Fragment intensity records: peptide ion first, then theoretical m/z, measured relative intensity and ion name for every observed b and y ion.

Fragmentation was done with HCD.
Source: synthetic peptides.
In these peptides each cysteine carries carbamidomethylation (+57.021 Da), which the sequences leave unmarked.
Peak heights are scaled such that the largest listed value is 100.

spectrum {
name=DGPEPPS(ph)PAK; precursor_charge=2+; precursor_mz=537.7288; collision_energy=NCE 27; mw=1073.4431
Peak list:
147.113: 22 "y1"
173.056: 1 "b2"
270.108: 11 "b3"
315.203: 4 "y3"
338.657: 5 "y6^2"
399.151: 18 "b4"
451.705: 40 "y8^2"
496.204: 2 "b5"
579.254: 5 "y5"
676.307: 100 "y6"
805.349: 3 "y7"
902.402: 3 "y8"
}

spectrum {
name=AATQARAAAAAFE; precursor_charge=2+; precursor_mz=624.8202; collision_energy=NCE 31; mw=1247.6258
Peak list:
143.081: 5 "b2"
148.060: 25 "y1"
244.129: 2 "b3"
295.129: 74 "y2"
366.166: 5 "y3"
371.204: 9 "b8^2"
406.722: 31 "b9^2"
437.203: 2 "y4"
442.241: 34 "b10^2"
477.759: 6 "b11^2"
508.240: 2 "y5"
599.326: 5 "b6"
670.363: 5 "b7"
741.400: 14 "b8"
806.416: 2 "y8"
812.437: 24 "b9"
877.453: 4 "y9"
883.474: 38 "b10"
954.512: 100 "b11"
1005.511: 2 "y10"
1101.580: 10 "b12"
1106.559: 2 "y11"
}

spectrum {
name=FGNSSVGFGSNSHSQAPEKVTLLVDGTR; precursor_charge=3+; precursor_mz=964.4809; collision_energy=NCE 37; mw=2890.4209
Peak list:
175.119: 19 "y1"
205.097: 17 "b2"
276.167: 2 "y2"
319.140: 18 "b3"
333.188: 100 "y3"
406.172: 7 "b4"
448.215: 8 "y4"
493.204: 2 "b5"
547.283: 9 "y5"
660.367: 17 "y6"
664.383: 3 "y12^2"
773.452: 12 "y7"
807.446: 3 "y15^2"
874.499: 29 "y8"
875.976: 8 "y16^2"
919.492: 6 "y17^2"
976.513: 4 "y18^2"
1048.540: 10 "y20^2"
1101.663: 9 "y10"
1122.074: 4 "y21^2"
1150.585: 15 "y22^2"
1200.119: 6 "y23^2"
1230.705: 4 "y11"
1243.635: 3 "y24^2"
1327.758: 54 "y12"
1398.795: 23 "y13"
1526.854: 7 "y14"
1613.886: 14 "y15"
}

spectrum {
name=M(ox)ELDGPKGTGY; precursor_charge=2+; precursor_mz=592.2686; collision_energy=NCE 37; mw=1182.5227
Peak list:
182.081: 75 "y1"
239.103: 48 "y2"
277.085: 88 "b2"
340.150: 8 "y3"
390.169: 42 "b3"
397.172: 5 "y4"
505.196: 5 "b4"
525.267: 22 "y5"
562.218: 2 "b5"
622.320: 50 "y6"
679.341: 100 "y7"
794.368: 49 "y8"
907.452: 25 "y9"
1036.495: 6 "y10"
}

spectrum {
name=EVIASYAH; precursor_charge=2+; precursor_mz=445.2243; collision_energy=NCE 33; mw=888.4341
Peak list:
156.077: 100 "y1"
227.114: 45 "y2"
229.118: 23 "b2"
331.169: 3 "y6^2"
342.202: 2 "b3"
390.177: 16 "y3"
477.209: 42 "y4"
548.246: 65 "y5"
661.330: 25 "y6"
}

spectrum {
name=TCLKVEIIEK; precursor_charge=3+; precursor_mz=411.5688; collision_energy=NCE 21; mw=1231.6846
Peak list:
147.113: 13 "y1"
251.665: 1 "y4^2"
262.086: 28 "b2"
276.155: 6 "y2"
365.721: 3 "y6^2"
366.191: 6 "b6^2"
375.170: 2 "b3"
389.239: 18 "y3"
422.733: 5 "b7^2"
429.768: 11 "y7^2"
486.310: 100 "y8^2"
502.324: 13 "y4"
543.797: 2 "b9^2"
566.326: 79 "y9^2"
631.366: 10 "y5"
730.435: 21 "y6"
731.376: 8 "b6"
844.460: 7 "b7"
}

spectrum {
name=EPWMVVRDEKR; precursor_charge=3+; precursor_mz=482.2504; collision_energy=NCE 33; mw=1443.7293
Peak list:
175.119: 22 "y1"
303.214: 15 "y2"
352.196: 11 "y5^2"
401.730: 34 "y6^2"
432.257: 6 "y3"
451.264: 65 "y7^2"
516.785: 88 "y8^2"
547.283: 5 "y4"
609.824: 100 "y9^2"
658.351: 3 "y10^2"
}

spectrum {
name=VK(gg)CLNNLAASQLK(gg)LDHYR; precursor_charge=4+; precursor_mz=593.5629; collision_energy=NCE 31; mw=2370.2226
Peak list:
175.119: 7 "y1"
338.182: 7 "y2"
342.214: 3 "b2"
365.189: 6 "b5^2"
422.211: 21 "b6^2"
472.585: 2 "y11^3"
473.249: 6 "y6^2"
475.241: 18 "y3"
478.753: 7 "b7^2"
502.244: 4 "b3"
514.271: 2 "b8^2"
529.791: 8 "y7^2"
590.268: 15 "y4"
593.820: 24 "y8^2"
615.328: 5 "b4"
637.336: 37 "y9^2"
672.855: 62 "y10^2"
703.352: 22 "y5"
708.373: 100 "y11^2"
729.371: 10 "b5"
764.915: 10 "y12^2"
821.937: 5 "y13^2"
843.414: 31 "b6"
945.490: 16 "y6"
1058.574: 11 "y7"
}

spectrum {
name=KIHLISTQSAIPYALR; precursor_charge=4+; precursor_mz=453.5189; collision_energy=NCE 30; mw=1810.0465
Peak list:
175.119: 5 "y1"
288.203: 2 "y2"
310.182: 56 "y5^2"
359.240: 14 "y3"
366.724: 1 "y6^2"
379.245: 3 "b3"
397.250: 3 "b7^2"
461.279: 10 "b8^2"
492.329: 2 "b4"
504.795: 23 "b9^2"
522.303: 25 "y4"
540.314: 15 "b10^2"
596.856: 1 "b11^2"
605.413: 5 "b5"
619.356: 100 "y5"
692.445: 1 "b6"
732.440: 2 "y6"
793.493: 1 "b7"
1079.621: 3 "b10"
}

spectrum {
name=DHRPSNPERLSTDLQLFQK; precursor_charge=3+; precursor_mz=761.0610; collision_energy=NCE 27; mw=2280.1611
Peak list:
147.113: 33 "y1"
275.171: 33 "y2"
422.240: 17 "y3"
695.845: 33 "b12^2"
753.358: 67 "b13^2"
776.466: 33 "y6"
809.900: 17 "b14^2"
873.930: 100 "b15^2"
930.472: 100 "b16^2"
936.994: 33 "y16^2"
1004.006: 100 "b17^2"
1068.035: 33 "b18^2"
}

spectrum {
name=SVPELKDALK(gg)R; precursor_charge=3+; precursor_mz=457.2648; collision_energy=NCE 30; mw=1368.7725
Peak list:
175.119: 6 "y1"
187.108: 15 "b2"
417.257: 12 "y2"
422.754: 5 "y6^2"
479.296: 17 "y7^2"
530.341: 17 "y3"
543.817: 13 "y8^2"
592.343: 100 "y9^2"
601.378: 9 "y4"
716.405: 18 "y5"
844.500: 10 "y6"
957.584: 10 "y7"
1086.627: 2 "y8"
}

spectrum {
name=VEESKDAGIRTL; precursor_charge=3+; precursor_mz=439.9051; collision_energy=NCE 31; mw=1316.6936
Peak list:
132.102: 2 "y1"
229.118: 24 "b2"
233.150: 4 "y2"
389.251: 20 "y3"
437.261: 23 "y8^2"
480.777: 40 "y9^2"
502.335: 11 "y4"
545.299: 27 "y10^2"
559.356: 62 "y5"
609.820: 64 "y11^2"
630.393: 75 "y6"
745.420: 100 "y7"
873.515: 11 "y8"
960.547: 16 "y9"
}